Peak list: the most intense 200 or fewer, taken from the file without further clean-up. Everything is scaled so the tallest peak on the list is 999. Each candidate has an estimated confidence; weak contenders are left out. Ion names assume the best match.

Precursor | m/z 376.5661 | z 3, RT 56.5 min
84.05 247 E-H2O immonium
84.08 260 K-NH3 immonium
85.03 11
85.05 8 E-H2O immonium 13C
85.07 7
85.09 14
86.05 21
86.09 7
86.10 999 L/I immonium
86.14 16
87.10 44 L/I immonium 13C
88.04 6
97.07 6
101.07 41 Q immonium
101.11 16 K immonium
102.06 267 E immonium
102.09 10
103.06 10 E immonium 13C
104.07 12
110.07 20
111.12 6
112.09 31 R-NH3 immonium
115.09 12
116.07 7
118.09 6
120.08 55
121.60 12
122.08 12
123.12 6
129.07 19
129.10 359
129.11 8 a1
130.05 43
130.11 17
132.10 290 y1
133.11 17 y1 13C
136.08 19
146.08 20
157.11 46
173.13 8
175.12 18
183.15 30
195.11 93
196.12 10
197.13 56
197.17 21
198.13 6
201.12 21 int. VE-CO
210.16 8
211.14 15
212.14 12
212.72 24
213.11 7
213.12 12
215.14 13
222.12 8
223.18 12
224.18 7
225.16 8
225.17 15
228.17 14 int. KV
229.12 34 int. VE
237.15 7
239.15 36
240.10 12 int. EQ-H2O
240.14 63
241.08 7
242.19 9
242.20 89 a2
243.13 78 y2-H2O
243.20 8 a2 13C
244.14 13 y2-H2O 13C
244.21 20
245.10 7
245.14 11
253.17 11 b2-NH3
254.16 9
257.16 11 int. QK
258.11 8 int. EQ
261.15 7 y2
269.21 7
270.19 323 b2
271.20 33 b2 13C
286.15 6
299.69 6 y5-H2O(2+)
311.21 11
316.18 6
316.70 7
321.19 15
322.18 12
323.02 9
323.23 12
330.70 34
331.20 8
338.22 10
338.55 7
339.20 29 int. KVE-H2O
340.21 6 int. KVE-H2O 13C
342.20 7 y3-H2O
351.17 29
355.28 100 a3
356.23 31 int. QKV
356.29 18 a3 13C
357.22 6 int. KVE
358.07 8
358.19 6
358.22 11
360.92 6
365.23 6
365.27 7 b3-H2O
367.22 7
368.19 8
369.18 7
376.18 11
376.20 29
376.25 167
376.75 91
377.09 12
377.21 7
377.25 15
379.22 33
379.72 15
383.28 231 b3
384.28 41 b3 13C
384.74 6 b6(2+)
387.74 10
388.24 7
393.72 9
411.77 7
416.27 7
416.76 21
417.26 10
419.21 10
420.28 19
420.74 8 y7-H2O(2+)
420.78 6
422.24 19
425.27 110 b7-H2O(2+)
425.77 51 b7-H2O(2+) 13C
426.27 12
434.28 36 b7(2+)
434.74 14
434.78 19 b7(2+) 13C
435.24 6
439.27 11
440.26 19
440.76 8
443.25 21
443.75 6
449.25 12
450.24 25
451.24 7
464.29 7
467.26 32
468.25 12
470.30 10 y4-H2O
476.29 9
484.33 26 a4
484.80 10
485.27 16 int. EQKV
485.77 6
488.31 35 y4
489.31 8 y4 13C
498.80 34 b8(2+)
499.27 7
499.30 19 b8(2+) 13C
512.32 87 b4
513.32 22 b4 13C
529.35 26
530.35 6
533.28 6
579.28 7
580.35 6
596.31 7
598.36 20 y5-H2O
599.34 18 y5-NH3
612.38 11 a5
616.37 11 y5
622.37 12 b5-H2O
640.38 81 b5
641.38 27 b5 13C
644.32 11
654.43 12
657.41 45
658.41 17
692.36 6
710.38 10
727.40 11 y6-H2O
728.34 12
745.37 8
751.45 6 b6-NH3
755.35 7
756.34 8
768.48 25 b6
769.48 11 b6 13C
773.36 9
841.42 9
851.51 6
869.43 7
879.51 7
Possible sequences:
  RLLEQKVEL [confident]
Calculated mass: 1126.6710 Da
Cleavages seen: 7 of 8
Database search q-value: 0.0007
From protein: Pinin (PNN, Q9H307)
Protein's organism: Homo sapiens
Observed mass: 1126.676 Da

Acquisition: The sample material stems from Homo sapiens. Recorded for this sample: strain: HAP1; material: cultured cells; extract: HLA class I immunopeptides (W6/32 immunoprecipitation). The workflow contained no protease digestion step. Fragmentation by HCD; spectra measured on Q Exactive HF.